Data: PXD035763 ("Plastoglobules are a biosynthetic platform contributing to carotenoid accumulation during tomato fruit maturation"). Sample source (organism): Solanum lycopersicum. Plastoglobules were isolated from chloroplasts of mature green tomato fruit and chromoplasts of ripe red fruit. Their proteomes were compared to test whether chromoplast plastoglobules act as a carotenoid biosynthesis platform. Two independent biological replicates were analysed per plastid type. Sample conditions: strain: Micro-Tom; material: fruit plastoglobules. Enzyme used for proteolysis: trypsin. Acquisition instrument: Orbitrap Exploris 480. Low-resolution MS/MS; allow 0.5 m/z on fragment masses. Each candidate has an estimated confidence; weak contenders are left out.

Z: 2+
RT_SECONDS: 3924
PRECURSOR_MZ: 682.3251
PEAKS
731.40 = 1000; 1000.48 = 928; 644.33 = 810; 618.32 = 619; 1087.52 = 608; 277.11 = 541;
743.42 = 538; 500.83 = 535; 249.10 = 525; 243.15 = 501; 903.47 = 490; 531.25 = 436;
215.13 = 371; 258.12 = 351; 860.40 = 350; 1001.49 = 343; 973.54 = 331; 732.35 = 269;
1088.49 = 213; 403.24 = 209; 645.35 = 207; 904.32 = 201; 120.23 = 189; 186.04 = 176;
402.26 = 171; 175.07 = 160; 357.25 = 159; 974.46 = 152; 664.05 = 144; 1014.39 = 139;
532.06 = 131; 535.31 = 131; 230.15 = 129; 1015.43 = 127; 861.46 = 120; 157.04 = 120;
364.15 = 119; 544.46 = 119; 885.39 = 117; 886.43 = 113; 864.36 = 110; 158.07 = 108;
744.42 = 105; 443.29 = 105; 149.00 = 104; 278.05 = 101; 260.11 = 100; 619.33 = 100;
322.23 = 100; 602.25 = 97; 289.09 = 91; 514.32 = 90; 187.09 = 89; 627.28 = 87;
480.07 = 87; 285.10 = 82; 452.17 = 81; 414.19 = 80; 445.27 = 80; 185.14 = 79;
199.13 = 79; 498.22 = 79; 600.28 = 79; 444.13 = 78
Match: FESPC[+57.0215]VLQNNR
Estimated probability: 99%
Formula: C57H90N18O19S
Calculated mass: 1362.6350 Da
Error: +0.4 ppm
Matched intensity: 51%
Protein match: Rieske domain-containing protein (LOC101252762, A0A3Q7JDW3)
Protein positions: 313-323
Species: Solanum lycopersicum
Precursor neutral mass: 1362.636 Da
Order taken from the database: F1-E2
Peak assignments: 175.07 = y1+ | 289.09 = y2+ | 403.24 = y3+ | 531.25 = y4+ | 644.33 = y5+ | 743.42 = y6+ | 903.47 = y7+ | 452.17 = y7++ | 1000.48 = y8+ | 500.83 = y8++ | 1087.52 = y9+ | 544.46 = y9++ | 277.11 = b2+ | 364.15 = b3+ | 157.04 = y1-H2O+ | 514.32 = y4-NH3+ | 627.28 = y5-NH3+ | 249.10 = a2+ | 532.06 = y4+ isotope | 645.35 = y5+ isotope | 744.42 = y6+ isotope | 904.32 = y7+ isotope | 1001.49 = y8+ isotope | 1088.49 = y9+ isotope